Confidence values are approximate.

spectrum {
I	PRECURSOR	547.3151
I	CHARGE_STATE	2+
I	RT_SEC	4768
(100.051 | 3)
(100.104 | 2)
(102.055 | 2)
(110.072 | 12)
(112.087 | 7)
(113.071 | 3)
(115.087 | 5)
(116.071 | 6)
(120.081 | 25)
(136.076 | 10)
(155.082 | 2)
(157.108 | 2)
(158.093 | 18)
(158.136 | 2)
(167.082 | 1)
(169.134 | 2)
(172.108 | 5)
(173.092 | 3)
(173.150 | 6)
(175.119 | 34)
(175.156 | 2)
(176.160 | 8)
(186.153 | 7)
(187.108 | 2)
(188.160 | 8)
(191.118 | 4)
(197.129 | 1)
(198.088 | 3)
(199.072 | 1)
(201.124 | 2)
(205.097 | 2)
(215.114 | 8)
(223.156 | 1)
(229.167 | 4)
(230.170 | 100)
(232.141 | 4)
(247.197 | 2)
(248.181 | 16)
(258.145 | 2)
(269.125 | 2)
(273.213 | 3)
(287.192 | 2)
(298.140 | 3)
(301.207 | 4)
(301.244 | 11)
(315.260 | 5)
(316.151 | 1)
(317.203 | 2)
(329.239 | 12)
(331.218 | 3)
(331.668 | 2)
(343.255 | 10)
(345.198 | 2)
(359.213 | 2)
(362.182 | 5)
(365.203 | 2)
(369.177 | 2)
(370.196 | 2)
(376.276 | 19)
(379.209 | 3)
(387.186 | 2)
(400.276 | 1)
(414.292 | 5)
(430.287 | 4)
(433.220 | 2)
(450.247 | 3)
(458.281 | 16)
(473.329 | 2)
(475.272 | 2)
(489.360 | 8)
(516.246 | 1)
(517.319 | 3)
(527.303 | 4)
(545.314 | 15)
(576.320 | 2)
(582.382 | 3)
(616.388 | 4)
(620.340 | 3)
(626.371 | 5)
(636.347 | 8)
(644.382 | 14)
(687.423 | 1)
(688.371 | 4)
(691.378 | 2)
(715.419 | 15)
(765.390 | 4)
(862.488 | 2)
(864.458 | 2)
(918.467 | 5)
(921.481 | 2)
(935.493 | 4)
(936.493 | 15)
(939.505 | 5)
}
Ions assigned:
m/z 175.119: y1
m/z 232.141: y2
m/z 379.209: y3
m/z 450.247: y4
m/z 636.347: y6
m/z 765.390: y7
m/z 329.239: b1
m/z 458.281: b2
m/z 545.314: b3
m/z 644.382: b4
m/z 715.419: b5
m/z 862.488: b6
m/z 157.108: y1-18
m/z 158.093: y1-17
m/z 215.114: y2-17
m/z 362.182: y3-17
m/z 433.220: y4-17
m/z 527.303: b3-18
m/z 626.371: b4-18
m/z 301.244: a1
m/z 430.287: a2
m/z 517.319: a3
m/z 616.388: a4
m/z 687.423: a5
m/z 258.145: internal SVA
m/z 298.140: internal ESV-18
m/z 316.151: internal ESV
m/z 387.186: internal ESVA
m/z 102.055: imm(E)
m/z 112.087: imm(R-17)
m/z 120.081: imm(F)
m/z 230.170: tag ion
Proposed peptides: {"[+229.1629]-VESVAFGR": "99%"}
PTMs: a TMT 6/10/11-plex tag on the N-terminus
Share of listed intensity explained: 57%
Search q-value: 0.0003
Neutral mass: 1092.616 Da
Stretches of unproven order: none

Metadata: Digestion enzyme: trypsin. Acquisition details: instrument Q Exactive HF, fragmentation HCD.